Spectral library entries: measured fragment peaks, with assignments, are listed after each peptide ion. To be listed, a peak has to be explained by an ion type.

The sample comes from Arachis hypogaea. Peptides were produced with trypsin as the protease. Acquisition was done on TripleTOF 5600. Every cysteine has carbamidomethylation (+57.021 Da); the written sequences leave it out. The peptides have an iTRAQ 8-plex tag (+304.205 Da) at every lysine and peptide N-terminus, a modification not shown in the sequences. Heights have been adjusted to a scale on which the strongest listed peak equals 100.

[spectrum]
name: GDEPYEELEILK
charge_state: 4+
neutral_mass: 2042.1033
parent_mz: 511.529
# MZ	relative abundance	Annotation
136.0773	44	imm Y
305.2140	18	tag ion
362.2410	17	b1
451.3176	100	y1
477.2575	94	b2
519.2042	25	int EPYE
564.4077	31	y2
578.3009	24	a3
606.2995	86	b3
703.3637	10	b4
838.4216	12	a5
866.4139	12	b5
995.4512	13	b6
1124.5011	43	b7
Confidence: high